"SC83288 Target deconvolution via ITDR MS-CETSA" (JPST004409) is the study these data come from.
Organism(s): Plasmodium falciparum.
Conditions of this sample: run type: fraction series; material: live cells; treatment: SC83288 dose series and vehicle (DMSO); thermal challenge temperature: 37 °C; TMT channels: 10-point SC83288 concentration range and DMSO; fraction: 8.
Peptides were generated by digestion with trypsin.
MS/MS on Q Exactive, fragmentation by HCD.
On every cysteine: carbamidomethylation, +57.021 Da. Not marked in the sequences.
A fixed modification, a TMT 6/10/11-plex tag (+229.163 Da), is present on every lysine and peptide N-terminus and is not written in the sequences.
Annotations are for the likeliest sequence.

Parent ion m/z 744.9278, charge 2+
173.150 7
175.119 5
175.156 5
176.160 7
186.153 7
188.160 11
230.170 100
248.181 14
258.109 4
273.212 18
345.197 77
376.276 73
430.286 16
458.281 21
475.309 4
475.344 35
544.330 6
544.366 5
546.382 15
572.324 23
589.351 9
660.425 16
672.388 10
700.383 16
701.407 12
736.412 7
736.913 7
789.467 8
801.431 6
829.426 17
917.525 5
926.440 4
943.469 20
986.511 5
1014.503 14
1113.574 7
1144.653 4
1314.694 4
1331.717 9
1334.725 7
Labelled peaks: y_1 +K 376.276, y_2 +V 475.344, y_3 +A 546.382, y_4 +N 660.425, y_5 +E 789.467, y_6 +Q 917.525, y_8 +LN 1144.653, b_1 +D 345.197, b_2 +L 458.281, b_3 +N 572.324, b_4 +Q 700.383, b_5 +E 829.426, b_6 +N 943.469, b_7 +A 1014.503, b_8 +V 1113.574, b_6-NH3 926.440, a_2 430.286, a_3 544.330, a_4 672.388, a_5 801.431, a_7 986.511, parent-NH3++ 736.412, int. QE 258.109, cleaved tag 230.170, parent-NH3++ iso1 736.913
Assignment: DLNQENAVK (confidence 0.99)
Modified residues: only the fixed ones | Theoretical neutral mass: 1487.8350 Da | Matched intensity: 80% | Backbone bonds with an ion: 8 of 8 | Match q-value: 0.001 | Taxon: Plasmodium falciparum | Measured neutral mass: 1487.841 Da